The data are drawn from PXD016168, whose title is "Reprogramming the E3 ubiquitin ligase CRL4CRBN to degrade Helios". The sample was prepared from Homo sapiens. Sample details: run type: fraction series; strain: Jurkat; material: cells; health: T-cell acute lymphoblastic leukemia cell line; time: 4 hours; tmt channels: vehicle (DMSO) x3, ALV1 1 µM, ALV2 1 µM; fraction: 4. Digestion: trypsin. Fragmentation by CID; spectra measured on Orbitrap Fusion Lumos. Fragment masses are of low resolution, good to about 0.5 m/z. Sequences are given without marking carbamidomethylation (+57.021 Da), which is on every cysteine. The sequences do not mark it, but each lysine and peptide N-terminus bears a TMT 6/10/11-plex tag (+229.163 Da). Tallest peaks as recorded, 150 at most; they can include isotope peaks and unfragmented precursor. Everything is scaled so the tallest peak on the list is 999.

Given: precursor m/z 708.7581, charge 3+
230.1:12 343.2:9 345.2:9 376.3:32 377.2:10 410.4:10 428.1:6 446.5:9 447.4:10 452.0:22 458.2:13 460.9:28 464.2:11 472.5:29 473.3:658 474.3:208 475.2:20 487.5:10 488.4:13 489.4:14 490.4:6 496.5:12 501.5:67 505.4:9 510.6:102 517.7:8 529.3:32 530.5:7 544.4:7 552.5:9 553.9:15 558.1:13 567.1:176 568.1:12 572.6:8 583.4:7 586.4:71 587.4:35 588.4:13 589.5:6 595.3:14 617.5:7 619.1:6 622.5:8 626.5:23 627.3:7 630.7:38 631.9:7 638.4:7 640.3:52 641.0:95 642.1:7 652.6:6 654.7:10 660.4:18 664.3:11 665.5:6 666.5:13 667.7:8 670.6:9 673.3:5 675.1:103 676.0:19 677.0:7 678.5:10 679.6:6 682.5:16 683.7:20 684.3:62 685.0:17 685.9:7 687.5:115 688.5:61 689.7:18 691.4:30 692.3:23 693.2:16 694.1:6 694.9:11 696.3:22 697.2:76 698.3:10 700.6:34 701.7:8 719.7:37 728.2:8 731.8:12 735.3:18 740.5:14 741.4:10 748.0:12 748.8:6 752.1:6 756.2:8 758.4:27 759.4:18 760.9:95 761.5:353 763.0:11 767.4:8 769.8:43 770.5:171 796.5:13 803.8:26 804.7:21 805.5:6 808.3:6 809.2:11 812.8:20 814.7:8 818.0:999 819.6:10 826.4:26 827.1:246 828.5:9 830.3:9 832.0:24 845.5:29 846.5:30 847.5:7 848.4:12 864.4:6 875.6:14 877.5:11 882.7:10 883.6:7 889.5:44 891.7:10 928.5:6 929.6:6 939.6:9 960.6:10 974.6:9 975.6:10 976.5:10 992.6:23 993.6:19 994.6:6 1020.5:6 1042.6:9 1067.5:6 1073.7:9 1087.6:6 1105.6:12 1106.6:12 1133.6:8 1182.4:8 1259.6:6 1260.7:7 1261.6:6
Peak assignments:
376.3 → y(1)
473.3 → y(2)
586.4 → y(3)
687.5 → y(4)
758.4 → y(5)
845.5 → y(6)
992.6 → y(7)
691.4 → b(5)
460.9 → b(7)^2
510.6 → b(8)^2
567.1 → b(9)^2
640.3 → b(10)^2
719.7 → b(12)^2
501.5 → b(8)-H2O^2
675.1 → b(11)-H2O^2
760.9 → b(13)-H2O^2
377.2 → y(1) isotope
474.3 → y(2) isotope
587.4 → y(3) isotope
688.5 → y(4) isotope
Hits:
  LPGGHQTVLFSATLPK	near certain
Mods: only the fixed ones | Chemical formula: C93[13C]8H164N22[15N]2O25 | Precursor error: +0.8 ppm | Intensity explained: 36% | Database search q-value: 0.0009